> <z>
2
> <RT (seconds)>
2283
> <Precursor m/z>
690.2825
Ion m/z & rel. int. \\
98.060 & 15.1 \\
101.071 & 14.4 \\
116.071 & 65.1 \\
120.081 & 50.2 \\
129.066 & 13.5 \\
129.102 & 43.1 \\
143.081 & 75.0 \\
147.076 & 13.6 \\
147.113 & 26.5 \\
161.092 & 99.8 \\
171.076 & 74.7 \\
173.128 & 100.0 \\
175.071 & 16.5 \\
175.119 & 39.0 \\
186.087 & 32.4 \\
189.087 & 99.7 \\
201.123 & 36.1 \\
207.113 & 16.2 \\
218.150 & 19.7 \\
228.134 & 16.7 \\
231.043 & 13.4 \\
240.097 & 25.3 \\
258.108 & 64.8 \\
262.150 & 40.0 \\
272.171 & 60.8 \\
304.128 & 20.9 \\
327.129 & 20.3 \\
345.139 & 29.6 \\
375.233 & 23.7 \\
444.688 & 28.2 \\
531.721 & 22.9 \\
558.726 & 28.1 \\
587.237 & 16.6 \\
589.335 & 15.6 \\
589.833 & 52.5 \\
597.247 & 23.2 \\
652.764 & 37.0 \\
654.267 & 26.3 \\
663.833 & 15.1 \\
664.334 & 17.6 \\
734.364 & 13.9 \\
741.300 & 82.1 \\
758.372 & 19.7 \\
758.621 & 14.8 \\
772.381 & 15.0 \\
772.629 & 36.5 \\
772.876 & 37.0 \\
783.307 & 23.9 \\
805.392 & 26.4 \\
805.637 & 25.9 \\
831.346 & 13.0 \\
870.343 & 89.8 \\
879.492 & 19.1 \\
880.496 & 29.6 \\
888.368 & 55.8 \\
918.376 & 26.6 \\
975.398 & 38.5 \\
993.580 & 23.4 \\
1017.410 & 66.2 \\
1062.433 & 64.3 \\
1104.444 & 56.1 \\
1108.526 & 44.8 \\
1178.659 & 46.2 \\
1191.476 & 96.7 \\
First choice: STSSFSC[+305.0682]LSR
How sure: 0.90
Error: +0.8 ppm | Intensity explained: 37% | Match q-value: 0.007 | Protein match: Keratin, type II cytoskeletal 2 epidermal (KRT2, P35908) | Protein positions: 36-45 | Taxon: Homo sapiens | Neutral mass: 1378.550 Da
Peak assignments: Imm-F 120.081; a2 161.092; b2-18 171.076; y1 175.119; b2 189.087; b3-18 258.108; y2 262.150; b4-18 345.139; y3 375.233; y8-18^2+ 587.237; b6 597.247; y4 783.307; y5 870.343; y6 1017.410; y7 1104.444; y8 1191.476

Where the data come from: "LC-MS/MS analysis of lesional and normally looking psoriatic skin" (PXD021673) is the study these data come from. Species sampled: Homo sapiens. Recorded for this sample: material: healthy skin; clinical group: healthy volunteer. Proteins were digested with trypsin. Instrument: Q Exactive; fragmentation: HCD.